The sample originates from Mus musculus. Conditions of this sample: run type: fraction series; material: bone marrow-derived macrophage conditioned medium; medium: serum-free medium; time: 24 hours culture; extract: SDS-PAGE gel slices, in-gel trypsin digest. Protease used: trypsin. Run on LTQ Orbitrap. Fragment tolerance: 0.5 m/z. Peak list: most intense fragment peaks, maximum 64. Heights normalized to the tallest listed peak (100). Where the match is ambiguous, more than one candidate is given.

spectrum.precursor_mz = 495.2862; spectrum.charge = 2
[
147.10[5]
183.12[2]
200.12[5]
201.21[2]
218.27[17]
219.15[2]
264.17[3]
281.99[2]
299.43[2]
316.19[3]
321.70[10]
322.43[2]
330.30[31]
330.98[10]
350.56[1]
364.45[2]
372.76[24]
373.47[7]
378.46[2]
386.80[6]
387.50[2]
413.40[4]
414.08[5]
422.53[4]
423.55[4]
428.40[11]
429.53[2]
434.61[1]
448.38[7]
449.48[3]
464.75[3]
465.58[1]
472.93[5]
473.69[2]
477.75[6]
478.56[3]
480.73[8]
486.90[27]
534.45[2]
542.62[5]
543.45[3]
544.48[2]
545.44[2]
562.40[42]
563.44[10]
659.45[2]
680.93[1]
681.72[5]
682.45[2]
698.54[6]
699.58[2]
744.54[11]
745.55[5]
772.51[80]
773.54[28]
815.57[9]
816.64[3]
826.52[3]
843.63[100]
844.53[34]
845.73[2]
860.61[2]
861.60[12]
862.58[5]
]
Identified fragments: y1 +K = 147.10; y2 +A = 218.27; y4 +PL = 428.40; y6 +RN = 698.54; b3 +[+57.0215]-SFR = 448.38; b4 +N = 562.40; b5 +P = 659.45; b5++ = 330.30; b6 +L = 772.51; b7 +A = 843.63; b7-NH3 = 826.52; a2 = 264.17; a6 = 744.54; a7 = 815.57; y4 13C = 429.53; b3 13C = 449.48; b4 13C = 563.44; y6 13C = 699.58; b6 13C = 773.54; b7 13C = 844.53
Best match: [+57.0215]-SFRNPLAK
How sure: 0.90
Runners-up: none
Elemental formula: C44H72N14O12
Precursor mass error: +12.6 ppm
Intensity explained: 66%
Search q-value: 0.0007
From protein: Alpha-enolase (Eno1, P17182)
Species: Mus musculus
Residues the ladder does not order: S1-F2